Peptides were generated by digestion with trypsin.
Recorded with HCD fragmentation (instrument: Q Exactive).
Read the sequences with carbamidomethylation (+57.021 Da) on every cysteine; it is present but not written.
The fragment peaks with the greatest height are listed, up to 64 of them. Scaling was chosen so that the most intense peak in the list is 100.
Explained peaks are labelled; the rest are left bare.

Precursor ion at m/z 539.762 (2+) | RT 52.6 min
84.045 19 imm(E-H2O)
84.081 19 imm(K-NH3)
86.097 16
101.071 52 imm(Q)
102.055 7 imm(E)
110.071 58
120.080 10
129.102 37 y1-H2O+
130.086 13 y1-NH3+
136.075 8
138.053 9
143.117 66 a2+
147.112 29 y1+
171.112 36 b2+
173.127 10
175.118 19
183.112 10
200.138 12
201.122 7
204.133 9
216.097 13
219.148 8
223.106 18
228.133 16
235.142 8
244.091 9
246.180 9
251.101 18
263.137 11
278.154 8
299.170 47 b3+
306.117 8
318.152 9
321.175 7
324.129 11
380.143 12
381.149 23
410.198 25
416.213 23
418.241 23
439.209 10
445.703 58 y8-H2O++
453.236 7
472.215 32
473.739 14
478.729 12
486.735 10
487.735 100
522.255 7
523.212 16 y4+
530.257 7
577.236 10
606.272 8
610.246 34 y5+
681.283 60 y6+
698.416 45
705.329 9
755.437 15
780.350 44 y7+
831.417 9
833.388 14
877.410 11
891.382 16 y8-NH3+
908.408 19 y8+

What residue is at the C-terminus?
K, that is, lysine.

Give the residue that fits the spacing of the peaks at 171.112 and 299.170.
It works out to 128.058, which fits glutamine (Q) (residue mass 128.059).

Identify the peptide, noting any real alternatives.
1. AVQVASSCEK: firm

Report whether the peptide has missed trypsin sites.
No, none.

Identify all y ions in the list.
y1, y4, y5, y6, y7 and y8.